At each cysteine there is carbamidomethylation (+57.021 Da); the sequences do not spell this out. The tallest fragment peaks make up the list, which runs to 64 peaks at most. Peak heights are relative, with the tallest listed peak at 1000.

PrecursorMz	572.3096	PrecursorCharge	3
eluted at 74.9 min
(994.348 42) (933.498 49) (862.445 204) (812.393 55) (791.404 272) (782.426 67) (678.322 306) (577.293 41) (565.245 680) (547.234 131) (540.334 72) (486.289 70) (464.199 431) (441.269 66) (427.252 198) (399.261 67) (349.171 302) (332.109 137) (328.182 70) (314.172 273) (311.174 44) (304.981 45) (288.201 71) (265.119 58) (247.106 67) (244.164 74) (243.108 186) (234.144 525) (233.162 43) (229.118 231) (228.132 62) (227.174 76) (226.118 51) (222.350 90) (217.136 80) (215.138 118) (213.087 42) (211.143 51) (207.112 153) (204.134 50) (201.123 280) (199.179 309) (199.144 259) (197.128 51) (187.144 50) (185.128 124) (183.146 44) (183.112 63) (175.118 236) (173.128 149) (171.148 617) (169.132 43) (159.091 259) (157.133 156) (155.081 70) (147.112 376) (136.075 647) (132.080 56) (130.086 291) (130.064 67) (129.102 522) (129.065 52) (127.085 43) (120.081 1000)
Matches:
1. VVDLLNQAALITN[Deamidated]DSK (99%)
Modifications: deamidation on N13; Monoisotopic mass: 1713.9149 Da; Error: -4.6 ppm; Share of listed intensity explained: 66%; Source protein: Symplekin (Sympk, Q80X82); Residues: 36-51; Protein's organism: Mus musculus; Measured neutral mass: 1713.907 Da
Annotation: y1-18 129.10; y1-17 130.09; y1 147.11; int. AL-28 157.13; a2 171.15; int. AL 185.13; int. IT-28 187.14; int. IT-18 197.13; b2 199.14; int. LL-28 199.18; int. DL-28 201.12; int. IT 215.14; int. LL 227.17; int. LN 228.13; int. DL 229.12; y2 234.14; int. NQ 243.11; b3 314.17; int. TN[Deamidated]D 332.11; y3 349.17; a4 399.26; b4 427.25; int. VDLL 441.27; y4 464.20; b5 540.33; y5-18 547.23; y5 565.25; y6 678.32; b7 782.43; y7 791.40; y8 862.45; y9 933.50

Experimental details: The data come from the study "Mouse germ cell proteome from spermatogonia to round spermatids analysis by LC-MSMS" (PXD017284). Sample: Mus musculus. Experimental condition: material: male germ cells; fraction: fraction 3. Cleaved with trypsin. The measurements used Q Exactive HF as the mass spectrometer and HCD for fragmentation.